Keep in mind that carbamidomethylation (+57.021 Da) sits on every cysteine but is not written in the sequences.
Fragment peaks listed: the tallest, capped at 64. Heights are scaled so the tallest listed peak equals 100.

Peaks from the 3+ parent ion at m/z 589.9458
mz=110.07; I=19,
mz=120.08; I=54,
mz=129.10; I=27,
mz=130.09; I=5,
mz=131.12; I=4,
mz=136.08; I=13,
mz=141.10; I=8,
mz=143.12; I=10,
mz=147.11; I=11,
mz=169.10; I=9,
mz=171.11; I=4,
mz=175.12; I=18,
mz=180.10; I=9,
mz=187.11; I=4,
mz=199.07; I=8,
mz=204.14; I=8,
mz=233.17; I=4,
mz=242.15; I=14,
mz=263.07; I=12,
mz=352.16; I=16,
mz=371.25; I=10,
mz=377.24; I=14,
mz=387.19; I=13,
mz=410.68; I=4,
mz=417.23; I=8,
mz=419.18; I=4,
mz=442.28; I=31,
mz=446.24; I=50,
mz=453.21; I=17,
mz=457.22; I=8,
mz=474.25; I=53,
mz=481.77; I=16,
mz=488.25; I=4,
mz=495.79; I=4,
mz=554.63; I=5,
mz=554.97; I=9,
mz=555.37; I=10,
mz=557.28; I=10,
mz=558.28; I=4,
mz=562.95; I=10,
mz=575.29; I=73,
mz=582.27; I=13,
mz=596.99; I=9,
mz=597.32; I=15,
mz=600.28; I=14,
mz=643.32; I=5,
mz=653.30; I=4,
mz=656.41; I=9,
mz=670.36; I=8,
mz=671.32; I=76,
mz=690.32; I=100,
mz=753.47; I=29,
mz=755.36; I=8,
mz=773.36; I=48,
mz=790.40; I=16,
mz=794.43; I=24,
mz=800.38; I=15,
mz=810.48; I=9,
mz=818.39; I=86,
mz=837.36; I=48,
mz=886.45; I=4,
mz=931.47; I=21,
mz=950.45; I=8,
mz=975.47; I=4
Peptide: DVHTFAFIM[Oxidation]DTGNQR (very strong, 99%)
Modified residues: oxidation on M9; Calculated monoisotopic mass: 1766.8046 Da; Mass error: +6.2 ppm; Backbone bonds with an ion: 11 of 14; Protein match: Amyloid beta precursor protein binding family B member 2 (APBB2, Q92870); Location: 665-679; Taxon: Homo sapiens; Neutral mass: 1766.816 Da
Peak identities:
mz=110.07; I=19; ann=imm. H,
mz=120.08; I=54; ann=imm. F,
mz=129.10; I=27; ann=?,
mz=130.09; I=5; ann=?,
mz=131.12; I=4; ann=?,
mz=136.08; I=13; ann=?,
mz=141.10; I=8; ann=?,
mz=143.12; I=10; ann=?,
mz=147.11; I=11; ann=?,
mz=169.10; I=9; ann=?,
mz=171.11; I=4; ann=?,
mz=175.12; I=18; ann=y1,
mz=180.10; I=9; ann=?,
mz=187.11; I=4; ann=a2,
mz=199.07; I=8; ann=?,
mz=204.14; I=8; ann=?,
mz=233.17; I=4; ann=?,
mz=242.15; I=14; ann=?,
mz=263.07; I=12; ann=internal M[Oxidation]D,
mz=352.16; I=16; ann=b3,
mz=371.25; I=10; ann=?,
mz=377.24; I=14; ann=?,
mz=387.19; I=13; ann=y7-CH4SO++,
mz=410.68; I=4; ann=?,
mz=417.23; I=8; ann=y3,
mz=419.18; I=4; ann=y7++,
mz=442.28; I=31; ann=?,
mz=446.24; I=50; ann=?,
mz=453.21; I=17; ann=b4,
mz=457.22; I=8; ann=y4-NH3,
mz=474.25; I=53; ann=y4,
mz=481.77; I=16; ann=?,
mz=488.25; I=4; ann=?,
mz=495.79; I=4; ann=?,
mz=554.63; I=5; ann=?,
mz=554.97; I=9; ann=?,
mz=555.37; I=10; ann=?,
mz=557.28; I=10; ann=y5-H2O,
mz=558.28; I=4; ann=?,
mz=562.95; I=10; ann=?,
mz=575.29; I=73; ann=y5,
mz=582.27; I=13; ann=b5-H2O,
mz=596.99; I=9; ann=?,
mz=597.32; I=15; ann=?,
mz=600.28; I=14; ann=b5,
mz=643.32; I=5; ann=a6,
mz=653.30; I=4; ann=b6-H2O,
mz=656.41; I=9; ann=?,
mz=670.36; I=8; ann=?,
mz=671.32; I=76; ann=b6,
mz=690.32; I=100; ann=y6,
mz=753.47; I=29; ann=?,
mz=755.36; I=8; ann=?,
mz=773.36; I=48; ann=y7-CH4SO,
mz=790.40; I=16; ann=a7,
mz=794.43; I=24; ann=?,
mz=800.38; I=15; ann=b7-H2O,
mz=810.48; I=9; ann=?,
mz=818.39; I=86; ann=b7,
mz=837.36; I=48; ann=y7,
mz=886.45; I=4; ann=y8-CH4SO,
mz=931.47; I=21; ann=b8,
mz=950.45; I=8; ann=y8,
mz=975.47; I=4; ann=?

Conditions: In terms of species, the sample is from Homo sapiens. Digestion of the proteins employed trypsin. These are HCD spectra.